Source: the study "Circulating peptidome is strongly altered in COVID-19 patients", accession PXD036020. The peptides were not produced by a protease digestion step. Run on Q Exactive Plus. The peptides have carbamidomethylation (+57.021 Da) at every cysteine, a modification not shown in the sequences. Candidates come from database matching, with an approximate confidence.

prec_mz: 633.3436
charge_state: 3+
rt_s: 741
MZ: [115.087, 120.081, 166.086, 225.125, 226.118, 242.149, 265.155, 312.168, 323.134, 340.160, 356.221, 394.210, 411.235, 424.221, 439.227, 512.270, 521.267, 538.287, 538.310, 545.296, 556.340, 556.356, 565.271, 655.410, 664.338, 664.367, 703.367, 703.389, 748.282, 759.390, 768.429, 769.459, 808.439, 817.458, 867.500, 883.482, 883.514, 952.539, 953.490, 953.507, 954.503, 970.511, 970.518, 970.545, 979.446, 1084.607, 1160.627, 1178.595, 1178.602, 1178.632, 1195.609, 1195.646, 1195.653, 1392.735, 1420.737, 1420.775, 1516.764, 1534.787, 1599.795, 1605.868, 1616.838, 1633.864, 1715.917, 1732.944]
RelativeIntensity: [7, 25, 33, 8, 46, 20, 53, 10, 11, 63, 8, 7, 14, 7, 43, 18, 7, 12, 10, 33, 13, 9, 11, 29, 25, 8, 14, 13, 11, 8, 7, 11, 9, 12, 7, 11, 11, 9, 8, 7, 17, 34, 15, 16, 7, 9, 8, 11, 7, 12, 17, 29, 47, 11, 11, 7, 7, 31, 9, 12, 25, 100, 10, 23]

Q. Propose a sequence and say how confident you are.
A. IQSKVVNNSPQPQNVVF, near certain

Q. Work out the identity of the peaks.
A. [(120.081, "immonium F"), (166.086, "y1"), (225.125, "b2-NH3"), (226.118, "internal PQ"), (242.149, "b2"), (265.155, "y2"), (340.160, "internal PQN"), (439.227, "internal PQNV"), (556.340, "b5"), (565.271, "internal PQPQN"), (655.410, "b6"), (664.338, "internal PQPQNV"), (703.367, "y6"), (759.390, "b14-NH3++"), (769.459, "b7"), (808.439, "b15-H2O++"), (817.458, "b15++"), (883.514, "b8"), (952.539, "b9-H2O"), (953.507, "b9-NH3"), (970.545, "b9"), (1178.602, "b11-NH3"), (1195.646, "b11"), (1420.737, "b13"), (1516.764, "b14-H2O"), (1534.787, "b14"), (1605.868, "a15"), (1616.838, "b15-NH3"), (1633.864, "b15"), (1715.917, "b16-NH3"), (1732.944, "b16")]

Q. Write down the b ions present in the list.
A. b2, b5, b6, b7, b8, b9, b11, b13, b14, b15 and b16.

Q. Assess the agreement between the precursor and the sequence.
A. +1.7 ppm, based on a calculated m/z of 633.3425.